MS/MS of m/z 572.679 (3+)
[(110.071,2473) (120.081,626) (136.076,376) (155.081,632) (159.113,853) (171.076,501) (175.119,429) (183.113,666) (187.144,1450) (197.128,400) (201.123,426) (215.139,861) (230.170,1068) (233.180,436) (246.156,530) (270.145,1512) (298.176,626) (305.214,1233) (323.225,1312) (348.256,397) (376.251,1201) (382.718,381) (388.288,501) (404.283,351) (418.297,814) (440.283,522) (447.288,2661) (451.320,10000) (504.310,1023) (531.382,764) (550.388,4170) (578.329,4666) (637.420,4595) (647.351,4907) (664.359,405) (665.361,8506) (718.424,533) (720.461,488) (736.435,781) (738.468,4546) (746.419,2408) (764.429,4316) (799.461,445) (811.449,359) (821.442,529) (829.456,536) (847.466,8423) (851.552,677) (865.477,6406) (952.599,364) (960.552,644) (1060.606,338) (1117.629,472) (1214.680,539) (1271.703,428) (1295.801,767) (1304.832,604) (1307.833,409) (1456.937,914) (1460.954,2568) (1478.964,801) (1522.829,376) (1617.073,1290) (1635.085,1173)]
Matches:
#1 [TMTpro]-AAMSVTLTSVK[TMTpro] (99%)
Mods: a TMTpro tag on the N-terminus and a TMTpro tag on K11 | Elemental formula: C63[13C]14H136N14[15N]4O22S | Share of listed intensity explained: 72% | From protein: Sorbin and SH3 domain-containing protein 2 (Sorbs2, O35413) | Location: 13-23 | Observed mass: 1715.015 Da | Stretches of unproven order: none
Explained peaks:
y1: 451.32
b4: 665.36
b6-18: 847.47
b6: 865.48
b4-18: 647.35
b3: 578.33
y3: 637.42
y4: 738.47
b5: 764.43
y2: 550.39
b2: 447.29
b5-18: 746.42
internal TL-28: 187.14
cleaved tag: 305.21
b1: 376.25
internal TL: 215.14
a5: 736.44
y5: 851.55
internal VT-18: 183.11
b7-18: 960.55
y4-18: 720.46
internal VT: 201.12
internal TL-18: 197.13
a1: 348.26
y6: 952.60

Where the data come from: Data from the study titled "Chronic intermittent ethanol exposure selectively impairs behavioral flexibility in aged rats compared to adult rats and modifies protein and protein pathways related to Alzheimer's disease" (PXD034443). The analysed material came from Rattus norvegicus. The sample: material: hippocampus; time: young adult (8 weeks old at start); tmt mix: ethanol gavage and water gavage rats; fraction: 16. The protease here was trypsin. The instrument used was Q Exactive HF.